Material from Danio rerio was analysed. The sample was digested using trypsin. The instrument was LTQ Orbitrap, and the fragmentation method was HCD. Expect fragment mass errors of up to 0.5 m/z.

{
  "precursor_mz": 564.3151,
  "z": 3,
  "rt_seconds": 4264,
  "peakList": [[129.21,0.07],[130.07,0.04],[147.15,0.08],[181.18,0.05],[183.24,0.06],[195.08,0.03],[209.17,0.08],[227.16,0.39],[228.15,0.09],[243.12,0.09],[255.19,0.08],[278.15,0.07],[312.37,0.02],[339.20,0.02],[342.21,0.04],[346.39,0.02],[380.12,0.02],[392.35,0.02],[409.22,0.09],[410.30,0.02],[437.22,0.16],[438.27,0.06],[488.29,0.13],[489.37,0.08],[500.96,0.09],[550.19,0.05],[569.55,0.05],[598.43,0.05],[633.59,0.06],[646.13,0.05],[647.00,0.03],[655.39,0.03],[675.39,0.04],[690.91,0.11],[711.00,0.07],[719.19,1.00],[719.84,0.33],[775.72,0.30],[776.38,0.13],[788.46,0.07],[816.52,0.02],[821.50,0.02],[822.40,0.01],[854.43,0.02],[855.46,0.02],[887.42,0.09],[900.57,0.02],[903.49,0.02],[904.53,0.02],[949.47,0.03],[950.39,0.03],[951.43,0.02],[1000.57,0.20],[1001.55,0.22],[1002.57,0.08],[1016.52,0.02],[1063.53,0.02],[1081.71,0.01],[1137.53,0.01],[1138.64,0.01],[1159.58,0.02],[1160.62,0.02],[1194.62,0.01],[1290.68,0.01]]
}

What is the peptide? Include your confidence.
(+42.01)-VLGNAGHPSSLKPIMK (confidence 85%); anything else (confidence 15%)

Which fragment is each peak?
719.19  y14++
227.16  a2
775.72  y15++
1000.57  y9
488.29  y4
409.22  b4-NH3
500.96  y9++
147.15  y1
255.19  b2
788.46  b8
278.15  y2
633.59  y12++
569.55  y10++
410.30  b4-NH3 13C
903.49  y8
816.52  y7
1194.62  y11

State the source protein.
Vitellogenin 2 (vtg2, Q1MTC4), residues 483 to 498.

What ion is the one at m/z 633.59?
For m/z 633.59, the assignment is y12++: the last 12 residues (AGHPSSLKPIMK), charge 2+.

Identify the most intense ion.
You are looking at y14++ at m/z 719.19, which corresponds to the last 14 residues (GNAGHPSSLKPIMK), charge 2+.